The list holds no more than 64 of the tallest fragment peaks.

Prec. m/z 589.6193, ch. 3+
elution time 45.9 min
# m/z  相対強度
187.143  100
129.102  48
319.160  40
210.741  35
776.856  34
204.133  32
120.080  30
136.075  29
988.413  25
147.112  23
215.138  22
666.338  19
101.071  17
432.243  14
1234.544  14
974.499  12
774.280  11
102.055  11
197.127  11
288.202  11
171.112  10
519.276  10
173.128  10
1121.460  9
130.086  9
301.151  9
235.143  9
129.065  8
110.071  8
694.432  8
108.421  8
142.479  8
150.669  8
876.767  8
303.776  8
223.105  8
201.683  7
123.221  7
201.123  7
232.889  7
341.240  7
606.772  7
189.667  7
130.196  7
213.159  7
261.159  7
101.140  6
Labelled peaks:
mz,ion
102.055,immonium E
120.080,immonium F
129.102,y1-18
130.086,y1-17
147.112,y1
173.128,internal SL-28
187.143,a2
197.127,b2-18
201.123,internal SL
204.133,y2
215.138,b2
261.159,internal IF
301.151,y3-18
319.160,y3
432.243,y4
519.276,y5
666.338,y6
776.856,y13^2
988.413,b8
Sequences that fit:
1) TIEDRDEEIFSLN(deam)GK	near certain, 99%
PTMs: deamidation on N13
Calculated monoisotopic mass: 1765.8370 Da
Error: -0.5 ppm
Intensity explained: 61%
Backbone bonds with an ion: 8 of 14
Source protein: GRIP and coiled-coil domain-containing protein 2-like (LOC116301995, A0A6P8IJG5)
Position in protein: 435-449

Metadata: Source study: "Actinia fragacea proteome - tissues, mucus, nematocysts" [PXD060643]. Origin (species): Actinia fragacea. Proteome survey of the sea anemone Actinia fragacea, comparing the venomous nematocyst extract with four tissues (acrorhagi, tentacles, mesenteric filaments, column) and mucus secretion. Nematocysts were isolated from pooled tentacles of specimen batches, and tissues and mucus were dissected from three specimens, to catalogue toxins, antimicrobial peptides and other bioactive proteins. The sample: extract: SDT buffer protein extract, trypsin digest. Digestion of the proteins employed trypsin. MS/MS on Q Exactive HF, fragmentation by HCD.